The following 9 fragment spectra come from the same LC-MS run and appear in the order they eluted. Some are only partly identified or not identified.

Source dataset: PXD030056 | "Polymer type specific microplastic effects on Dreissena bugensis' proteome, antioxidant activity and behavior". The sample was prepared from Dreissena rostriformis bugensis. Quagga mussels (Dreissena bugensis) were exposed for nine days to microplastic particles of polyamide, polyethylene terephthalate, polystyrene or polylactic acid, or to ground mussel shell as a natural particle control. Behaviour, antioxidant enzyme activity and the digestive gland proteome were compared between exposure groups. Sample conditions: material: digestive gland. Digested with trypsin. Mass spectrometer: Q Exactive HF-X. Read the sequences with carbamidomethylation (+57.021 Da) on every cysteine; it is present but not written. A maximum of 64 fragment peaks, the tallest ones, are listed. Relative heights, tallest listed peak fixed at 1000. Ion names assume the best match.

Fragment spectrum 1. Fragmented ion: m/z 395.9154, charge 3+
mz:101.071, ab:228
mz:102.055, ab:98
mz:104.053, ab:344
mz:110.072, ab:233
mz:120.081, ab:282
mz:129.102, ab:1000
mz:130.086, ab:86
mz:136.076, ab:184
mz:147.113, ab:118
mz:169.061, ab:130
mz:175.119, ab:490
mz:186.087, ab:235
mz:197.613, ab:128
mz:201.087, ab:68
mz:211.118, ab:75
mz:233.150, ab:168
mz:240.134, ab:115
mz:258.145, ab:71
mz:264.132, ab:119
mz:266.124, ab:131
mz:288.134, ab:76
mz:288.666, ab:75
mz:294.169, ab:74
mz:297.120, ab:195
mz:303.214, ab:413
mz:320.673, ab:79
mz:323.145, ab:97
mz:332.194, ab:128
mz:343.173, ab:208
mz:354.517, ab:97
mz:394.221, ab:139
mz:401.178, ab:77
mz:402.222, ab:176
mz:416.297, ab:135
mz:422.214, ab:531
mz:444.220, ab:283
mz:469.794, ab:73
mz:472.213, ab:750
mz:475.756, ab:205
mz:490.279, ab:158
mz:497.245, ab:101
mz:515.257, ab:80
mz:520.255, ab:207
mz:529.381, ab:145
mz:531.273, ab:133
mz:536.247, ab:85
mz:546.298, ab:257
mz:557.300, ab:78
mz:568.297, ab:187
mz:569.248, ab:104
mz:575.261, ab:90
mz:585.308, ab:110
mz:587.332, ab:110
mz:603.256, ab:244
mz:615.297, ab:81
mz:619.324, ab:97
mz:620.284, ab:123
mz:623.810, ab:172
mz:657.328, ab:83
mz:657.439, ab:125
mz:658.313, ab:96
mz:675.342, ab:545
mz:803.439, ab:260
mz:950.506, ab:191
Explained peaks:
175.12  y1
303.21  y2
416.30  y3
529.38  y4
657.44  y5
469.79  y8-H2O^2
101.07  immonium Q
102.06  immonium E
Best candidate: TKEAVQLLKR (highly likely)
Error: +0.2 ppm
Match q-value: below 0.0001
Order taken from the database: T1-V5

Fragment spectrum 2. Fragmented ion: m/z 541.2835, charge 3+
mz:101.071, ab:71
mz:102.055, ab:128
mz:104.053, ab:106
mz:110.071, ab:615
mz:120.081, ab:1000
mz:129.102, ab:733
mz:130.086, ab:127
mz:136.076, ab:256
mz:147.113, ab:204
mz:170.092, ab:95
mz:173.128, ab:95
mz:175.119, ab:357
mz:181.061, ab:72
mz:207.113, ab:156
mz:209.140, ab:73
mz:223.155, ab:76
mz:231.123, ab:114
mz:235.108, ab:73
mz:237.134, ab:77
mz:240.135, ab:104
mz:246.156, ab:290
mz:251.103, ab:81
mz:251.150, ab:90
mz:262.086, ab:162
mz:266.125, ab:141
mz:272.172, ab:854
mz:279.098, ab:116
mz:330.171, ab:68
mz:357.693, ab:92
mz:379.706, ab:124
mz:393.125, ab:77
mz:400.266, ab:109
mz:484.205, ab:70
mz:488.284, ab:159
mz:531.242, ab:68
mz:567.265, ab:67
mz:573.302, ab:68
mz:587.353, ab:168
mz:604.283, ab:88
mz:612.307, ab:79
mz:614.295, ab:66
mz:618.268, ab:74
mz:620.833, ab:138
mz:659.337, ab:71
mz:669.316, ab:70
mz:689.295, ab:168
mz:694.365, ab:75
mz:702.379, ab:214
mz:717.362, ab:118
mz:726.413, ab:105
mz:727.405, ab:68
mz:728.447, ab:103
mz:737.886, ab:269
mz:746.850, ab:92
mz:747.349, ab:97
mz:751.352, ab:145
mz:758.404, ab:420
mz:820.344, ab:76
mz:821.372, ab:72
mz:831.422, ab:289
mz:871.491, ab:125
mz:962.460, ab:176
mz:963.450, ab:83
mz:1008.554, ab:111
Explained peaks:
147.11  y1
758.40  y6
379.71  y6^2
871.49  y7
1008.55  y8
573.30  y9^2
694.37  y11^2
737.89  y12^2
235.11  b2
614.30  b5
751.35  b6
129.10  y1-H2O
130.09  y1-NH3
207.11  a2
484.21  internal-PEEQ
101.07  immonium Q
102.06  immonium E
110.07  immonium H
120.08  immonium F
Best candidate: FSELHHLPEEQKK (almost certain)
Error: +1.6 ppm
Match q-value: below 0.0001
Order taken from the database: E3-L4, P8-K12

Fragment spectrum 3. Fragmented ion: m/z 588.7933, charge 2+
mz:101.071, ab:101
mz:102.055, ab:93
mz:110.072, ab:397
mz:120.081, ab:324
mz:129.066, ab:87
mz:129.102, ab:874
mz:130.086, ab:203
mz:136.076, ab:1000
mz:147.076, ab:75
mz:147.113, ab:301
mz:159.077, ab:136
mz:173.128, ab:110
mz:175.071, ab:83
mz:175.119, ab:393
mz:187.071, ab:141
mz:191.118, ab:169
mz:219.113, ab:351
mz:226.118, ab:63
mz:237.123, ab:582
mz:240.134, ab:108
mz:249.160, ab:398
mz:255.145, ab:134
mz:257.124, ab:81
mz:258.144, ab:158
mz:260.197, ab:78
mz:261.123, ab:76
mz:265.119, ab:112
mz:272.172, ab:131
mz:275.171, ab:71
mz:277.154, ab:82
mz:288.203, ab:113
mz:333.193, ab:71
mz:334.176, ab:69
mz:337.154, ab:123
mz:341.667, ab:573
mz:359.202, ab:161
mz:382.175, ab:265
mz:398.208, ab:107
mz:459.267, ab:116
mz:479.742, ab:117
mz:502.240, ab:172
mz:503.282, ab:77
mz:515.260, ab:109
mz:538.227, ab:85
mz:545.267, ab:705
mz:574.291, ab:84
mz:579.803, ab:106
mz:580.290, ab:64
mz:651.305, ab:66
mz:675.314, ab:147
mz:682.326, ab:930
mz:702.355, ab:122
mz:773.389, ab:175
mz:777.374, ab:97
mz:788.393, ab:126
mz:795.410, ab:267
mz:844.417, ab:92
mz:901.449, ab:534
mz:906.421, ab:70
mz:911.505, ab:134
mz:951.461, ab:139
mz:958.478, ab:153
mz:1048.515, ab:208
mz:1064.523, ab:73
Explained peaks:
175.12  y1
272.17  y2
359.20  y3
545.27  y5
682.33  y6
341.67  y6^2
795.41  y7
398.21  y7^2
958.48  y8
479.74  y8^2
515.26  y9^2
219.11  b2
382.18  b3
255.15  y2-NH3
191.12  a2
159.08  internal-GE-CO
187.07  internal-GE
249.16  internal-YI-CO
277.15  internal-YI
102.06  immonium E
110.07  immonium H
120.08  immonium F
136.08  immonium Y
Best candidate: FAYIHGESPR (almost certain)
Error: -0.3 ppm
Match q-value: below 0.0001
Order taken from the database: G6-E7

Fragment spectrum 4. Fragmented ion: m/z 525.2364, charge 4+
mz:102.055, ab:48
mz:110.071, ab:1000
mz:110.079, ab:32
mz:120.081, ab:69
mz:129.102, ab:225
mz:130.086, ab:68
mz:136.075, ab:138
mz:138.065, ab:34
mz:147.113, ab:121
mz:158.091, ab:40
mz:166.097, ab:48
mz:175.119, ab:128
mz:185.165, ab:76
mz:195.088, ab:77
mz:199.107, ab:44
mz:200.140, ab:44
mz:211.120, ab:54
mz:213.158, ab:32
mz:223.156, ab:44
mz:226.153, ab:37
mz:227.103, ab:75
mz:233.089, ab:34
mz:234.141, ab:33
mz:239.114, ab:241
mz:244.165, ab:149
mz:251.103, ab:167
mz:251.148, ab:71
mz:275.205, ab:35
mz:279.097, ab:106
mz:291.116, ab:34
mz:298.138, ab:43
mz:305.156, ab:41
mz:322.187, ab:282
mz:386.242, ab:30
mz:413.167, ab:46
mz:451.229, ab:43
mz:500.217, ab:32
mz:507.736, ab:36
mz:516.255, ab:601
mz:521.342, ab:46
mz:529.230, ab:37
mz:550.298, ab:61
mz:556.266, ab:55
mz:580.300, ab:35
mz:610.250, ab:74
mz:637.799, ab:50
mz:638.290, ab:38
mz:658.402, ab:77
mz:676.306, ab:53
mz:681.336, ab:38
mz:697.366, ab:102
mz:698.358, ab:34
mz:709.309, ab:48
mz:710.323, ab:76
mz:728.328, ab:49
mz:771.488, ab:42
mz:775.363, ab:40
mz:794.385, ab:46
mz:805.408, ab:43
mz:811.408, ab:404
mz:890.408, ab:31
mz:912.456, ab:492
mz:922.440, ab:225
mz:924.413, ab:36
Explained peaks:
147.11  y1
244.17  y2
279.10  b2
129.10  y1-H2O
130.09  y1-NH3
226.15  y2-H2O
580.30  y10-H2O^2
251.10  a2
298.14  internal-PEA
413.17  internal-DPEA
102.06  immonium E
110.07  immonium H
136.08  immonium Y
Best candidate: YDPEADDDEPDDKIVHPK (about even)
Probable co-eluting peptide: HTNFVEFR, charge 2, m/z 525.26; its peaks: y1 175.12, b2 239.11, y2 322.19, y3 451.23, y4 550.30, y5 697.37, y6 811.41, y7 912.46

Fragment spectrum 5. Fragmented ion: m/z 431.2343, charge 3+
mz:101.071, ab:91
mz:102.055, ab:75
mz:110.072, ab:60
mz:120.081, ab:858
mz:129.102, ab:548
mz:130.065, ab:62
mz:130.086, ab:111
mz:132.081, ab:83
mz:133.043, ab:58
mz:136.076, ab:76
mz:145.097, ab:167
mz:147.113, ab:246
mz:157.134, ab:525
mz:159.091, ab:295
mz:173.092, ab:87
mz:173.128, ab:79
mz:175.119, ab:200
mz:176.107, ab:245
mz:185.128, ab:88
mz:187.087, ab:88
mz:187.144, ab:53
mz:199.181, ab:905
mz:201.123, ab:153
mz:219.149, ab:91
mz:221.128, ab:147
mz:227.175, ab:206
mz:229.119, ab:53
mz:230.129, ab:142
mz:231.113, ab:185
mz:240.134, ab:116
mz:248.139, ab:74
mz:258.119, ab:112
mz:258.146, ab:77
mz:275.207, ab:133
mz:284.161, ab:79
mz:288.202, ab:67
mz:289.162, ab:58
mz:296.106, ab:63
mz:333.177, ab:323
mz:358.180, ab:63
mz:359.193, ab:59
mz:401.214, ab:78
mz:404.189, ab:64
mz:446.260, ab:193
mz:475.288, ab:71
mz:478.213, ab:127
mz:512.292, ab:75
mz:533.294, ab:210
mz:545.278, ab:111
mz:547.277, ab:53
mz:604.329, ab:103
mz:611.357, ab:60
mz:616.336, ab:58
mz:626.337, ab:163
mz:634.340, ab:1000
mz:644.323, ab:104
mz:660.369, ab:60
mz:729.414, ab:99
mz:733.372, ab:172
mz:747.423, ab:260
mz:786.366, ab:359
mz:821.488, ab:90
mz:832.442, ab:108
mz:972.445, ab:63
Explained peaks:
147.11  y1
275.21  y2
475.29  y4
604.33  y5
733.37  y6
832.44  y7
185.13  b2
129.10  y1-H2O
130.09  y1-NH3
545.28  y9-H2O^2
157.13  a2
101.07  immonium Q
102.06  immonium E
120.08  immonium F
Best candidate: AIQFVEEAEKK (almost certain)
Error: -0.7 ppm
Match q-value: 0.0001
Order taken from the database: A1-I2, Q3-F4, A8-E9

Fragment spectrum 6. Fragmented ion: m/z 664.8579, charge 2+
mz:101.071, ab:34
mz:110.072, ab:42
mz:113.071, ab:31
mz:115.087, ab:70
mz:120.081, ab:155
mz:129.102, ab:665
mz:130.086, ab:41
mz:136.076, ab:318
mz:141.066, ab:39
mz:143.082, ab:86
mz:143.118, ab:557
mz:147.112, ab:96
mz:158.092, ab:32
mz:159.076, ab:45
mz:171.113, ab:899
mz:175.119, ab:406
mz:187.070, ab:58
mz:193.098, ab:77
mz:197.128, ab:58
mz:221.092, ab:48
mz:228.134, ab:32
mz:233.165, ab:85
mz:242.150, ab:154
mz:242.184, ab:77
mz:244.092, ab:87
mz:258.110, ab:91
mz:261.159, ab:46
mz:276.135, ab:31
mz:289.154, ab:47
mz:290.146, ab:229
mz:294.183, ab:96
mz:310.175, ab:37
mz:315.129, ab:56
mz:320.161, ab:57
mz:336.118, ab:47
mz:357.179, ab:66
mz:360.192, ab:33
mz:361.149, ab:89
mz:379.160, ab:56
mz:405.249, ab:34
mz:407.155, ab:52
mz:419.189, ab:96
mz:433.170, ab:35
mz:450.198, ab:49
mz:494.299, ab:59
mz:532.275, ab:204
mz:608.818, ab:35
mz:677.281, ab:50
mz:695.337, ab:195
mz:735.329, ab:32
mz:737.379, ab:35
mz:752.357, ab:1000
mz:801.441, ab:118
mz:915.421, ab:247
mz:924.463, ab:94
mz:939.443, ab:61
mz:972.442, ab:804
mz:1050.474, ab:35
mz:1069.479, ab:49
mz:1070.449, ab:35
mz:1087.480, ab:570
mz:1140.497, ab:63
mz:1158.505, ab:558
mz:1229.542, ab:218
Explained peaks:
147.11  y1
294.18  y2
494.30  y4
924.46  y8
242.18  b2
405.25  b3
129.10  y1-H2O
130.09  y1-NH3
120.08  immonium F
136.08  immonium Y
Best candidate: LKYTDDVTVFK (highly likely)
Error: -0.8 ppm
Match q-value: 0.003
Order taken from the database: L1-K2, T4-V7, T8-V9

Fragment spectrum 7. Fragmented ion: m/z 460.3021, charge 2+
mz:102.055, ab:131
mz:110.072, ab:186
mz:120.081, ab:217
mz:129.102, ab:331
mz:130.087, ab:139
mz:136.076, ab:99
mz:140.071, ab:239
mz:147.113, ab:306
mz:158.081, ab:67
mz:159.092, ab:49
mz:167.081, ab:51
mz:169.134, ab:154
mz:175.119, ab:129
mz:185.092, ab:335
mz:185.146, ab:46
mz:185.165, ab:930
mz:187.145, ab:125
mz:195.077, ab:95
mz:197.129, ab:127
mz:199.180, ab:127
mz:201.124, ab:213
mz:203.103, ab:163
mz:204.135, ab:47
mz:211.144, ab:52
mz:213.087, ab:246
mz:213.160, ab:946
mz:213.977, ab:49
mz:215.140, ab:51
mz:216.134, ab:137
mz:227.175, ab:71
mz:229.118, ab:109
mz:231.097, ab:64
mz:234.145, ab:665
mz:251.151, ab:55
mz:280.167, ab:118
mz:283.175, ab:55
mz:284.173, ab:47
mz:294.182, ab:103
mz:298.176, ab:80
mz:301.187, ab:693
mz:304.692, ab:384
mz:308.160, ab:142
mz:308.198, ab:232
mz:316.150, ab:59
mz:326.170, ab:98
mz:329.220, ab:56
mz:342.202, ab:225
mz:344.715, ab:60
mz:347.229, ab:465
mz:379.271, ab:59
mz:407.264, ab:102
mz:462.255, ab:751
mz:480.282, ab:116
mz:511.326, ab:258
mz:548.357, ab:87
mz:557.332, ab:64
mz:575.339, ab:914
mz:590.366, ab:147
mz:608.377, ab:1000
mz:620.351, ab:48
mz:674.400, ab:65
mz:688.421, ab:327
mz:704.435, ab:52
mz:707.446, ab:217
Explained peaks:
147.11  y1
204.14  y2
301.19  y3
511.33  y5
608.38  y6
304.69  y6^2
707.45  y7
213.16  b2
129.10  y1-H2O
130.09  y1-NH3
283.18  y3-H2O
185.17  a2
294.18  internal-VPP
308.20  internal-PPL
407.26  internal-VPPL
Best candidate: IVVPPLPGK (almost certain)
Error: -0.6 ppm
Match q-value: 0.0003
Order taken from the database: I1-V2, P5-L6

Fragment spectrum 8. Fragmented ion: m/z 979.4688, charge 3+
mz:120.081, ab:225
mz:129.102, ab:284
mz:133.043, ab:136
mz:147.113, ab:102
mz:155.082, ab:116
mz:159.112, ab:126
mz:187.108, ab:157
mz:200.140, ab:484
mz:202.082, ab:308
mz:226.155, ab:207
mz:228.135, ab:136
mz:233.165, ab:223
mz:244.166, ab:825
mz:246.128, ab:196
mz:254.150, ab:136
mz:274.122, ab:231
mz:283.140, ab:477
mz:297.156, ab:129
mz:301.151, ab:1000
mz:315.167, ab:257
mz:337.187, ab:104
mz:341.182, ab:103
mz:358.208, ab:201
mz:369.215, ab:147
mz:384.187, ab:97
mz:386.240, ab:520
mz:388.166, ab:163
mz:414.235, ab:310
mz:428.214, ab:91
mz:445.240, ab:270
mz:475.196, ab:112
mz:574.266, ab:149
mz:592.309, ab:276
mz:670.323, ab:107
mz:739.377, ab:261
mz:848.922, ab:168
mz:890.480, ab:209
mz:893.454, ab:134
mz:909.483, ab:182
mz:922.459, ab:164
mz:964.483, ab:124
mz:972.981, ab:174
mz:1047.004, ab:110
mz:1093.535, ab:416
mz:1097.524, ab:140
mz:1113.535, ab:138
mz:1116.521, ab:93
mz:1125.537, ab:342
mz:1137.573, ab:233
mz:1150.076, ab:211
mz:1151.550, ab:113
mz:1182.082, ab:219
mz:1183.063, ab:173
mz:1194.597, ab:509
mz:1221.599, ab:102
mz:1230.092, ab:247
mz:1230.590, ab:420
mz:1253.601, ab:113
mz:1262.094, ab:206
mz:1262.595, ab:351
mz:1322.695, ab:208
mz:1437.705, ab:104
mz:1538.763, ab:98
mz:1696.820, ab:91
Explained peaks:
147.11  y1
244.17  y2
358.21  y3
445.24  y4
592.31  y5
739.38  y6
909.48  y8
1137.57  y10
1194.60  y11
1322.70  y12
1538.76  y14
848.92  y16^2
922.46  y17^2
972.98  y18^2
1125.54  y21^2
1182.08  y22^2
1262.09  y23^2
187.11  b2
301.15  b3
414.24  b4
574.27  b5
129.10  y1-H2O
226.16  y2-H2O
341.18  y3-NH3
428.21  y4-NH3
1093.54  y21-CH4SO^2
1116.52  y21-H2O^2
1150.08  y22-CH4SO^2
1230.09  y23-CH4SO^2
283.14  b3-H2O
670.32  b6-NH3
159.11  a2
386.24  a4
155.08  internal-GP
200.14  internal-NI-CO
202.08  internal-SN
228.14  internal-NI
246.13  internal-IC-CO
274.12  internal-IC
297.16  internal-SNI-H2O
315.17  internal-SNI
388.17  internal-NIC
475.20  internal-SNIC
120.08  immonium F
133.04  immonium C(cam)
1230.59  y23-CH4SO^2 13C
1262.60  y23^2 13C
Best candidate: VSNICLGTM(ox)TFGTTDKGPMGLFFSNPK (almost certain)
Error: -2.5 ppm
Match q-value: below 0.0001
Order taken from the database: V1-S2, G7-M9, G12-T13, T14-D15, P18-M19, G20-L21

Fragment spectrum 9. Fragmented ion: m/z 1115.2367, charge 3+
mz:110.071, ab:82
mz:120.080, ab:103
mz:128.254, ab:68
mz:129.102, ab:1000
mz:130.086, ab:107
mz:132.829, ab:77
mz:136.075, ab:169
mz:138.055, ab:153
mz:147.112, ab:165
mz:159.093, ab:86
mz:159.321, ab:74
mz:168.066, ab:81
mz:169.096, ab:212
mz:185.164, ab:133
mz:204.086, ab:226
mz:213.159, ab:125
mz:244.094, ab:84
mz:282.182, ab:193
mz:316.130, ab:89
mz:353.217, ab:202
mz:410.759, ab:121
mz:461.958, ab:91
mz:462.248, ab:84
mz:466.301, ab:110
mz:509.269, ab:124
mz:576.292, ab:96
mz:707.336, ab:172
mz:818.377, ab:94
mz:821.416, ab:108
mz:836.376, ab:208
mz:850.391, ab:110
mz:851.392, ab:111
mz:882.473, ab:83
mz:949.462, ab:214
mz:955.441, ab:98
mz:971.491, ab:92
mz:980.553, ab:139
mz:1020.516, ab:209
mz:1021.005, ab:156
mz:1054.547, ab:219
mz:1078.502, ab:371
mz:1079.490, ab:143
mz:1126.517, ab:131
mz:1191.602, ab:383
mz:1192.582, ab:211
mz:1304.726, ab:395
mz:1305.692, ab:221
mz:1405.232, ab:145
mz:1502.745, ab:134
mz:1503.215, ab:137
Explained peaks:
147.11  y1
462.25  y4
576.29  y5
707.34  y6
836.38  y7
949.46  y8
1078.50  y9
1191.60  y10
213.16  b2
1020.52  b19^2
129.10  y1-H2O
130.09  y1-NH3
818.38  y7-H2O
185.16  a2
509.27  internal-PPGEK
120.08  immonium F
Best candidate: IVKPPGEKPDEFESSISQALLELEMNSDLK (highly likely)
Error: -0.7 ppm
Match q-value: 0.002
Order taken from the database: I1-V2, K3-A19, S27-L29